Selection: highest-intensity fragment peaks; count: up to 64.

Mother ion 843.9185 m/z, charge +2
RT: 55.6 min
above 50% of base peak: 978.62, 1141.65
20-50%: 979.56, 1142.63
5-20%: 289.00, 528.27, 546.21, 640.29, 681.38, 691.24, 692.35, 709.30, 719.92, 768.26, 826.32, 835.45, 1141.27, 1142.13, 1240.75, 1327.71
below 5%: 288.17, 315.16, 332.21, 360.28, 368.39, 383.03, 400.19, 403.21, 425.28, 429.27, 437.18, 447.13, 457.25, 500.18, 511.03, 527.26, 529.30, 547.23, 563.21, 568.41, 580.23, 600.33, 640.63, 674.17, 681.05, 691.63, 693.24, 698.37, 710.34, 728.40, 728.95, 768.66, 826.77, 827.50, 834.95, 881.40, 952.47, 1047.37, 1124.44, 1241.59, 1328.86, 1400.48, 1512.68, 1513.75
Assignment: AC(cam)QSVYPLQNTHIR
Posterior probability: 99%
PTMs: carbamidomethylation on C2
Calculated monoisotopic mass: 1685.8308 Da
Precursor mass error: -4.9 ppm
Share of listed intensity explained: 69%
Neutral mass: 1685.822 Da
Order not fixed by the main ion series: A1-C2, N10-T11
Explained peaks: y8 978.62, y9 1141.65, y8 isotope 979.56, b6 709.30, b5-H2O 528.27, b5 546.21, b6-H2O 691.24, y11 1327.71, y5 640.29, a6 681.38, y10 1240.75, y6 768.26, y11 isotope 1328.86, b4-H2O 429.27, b9 1047.37, y12²⁺ 728.40, precursor-H2O²⁺ 834.95, b6 isotope 710.34, b13 isotope 1513.75, b3 360.28, b13 1512.68, y7 881.40, y2 288.17, b4 447.13, a3 332.21, y3 425.28, y10 isotope 1241.59, b5 isotope 547.23

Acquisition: Source organism: Prymnesium parvum. The sample: strain: 12B1; material: lyophilized cell pellet; extract: tryptic peptides (urea/SDS lysate). The peptides come from proteins digested with trypsin. Peptides were fragmented with CID and the spectra were recorded on Orbitrap Fusion. Fragment masses are of low resolution, good to about 0.5 m/z.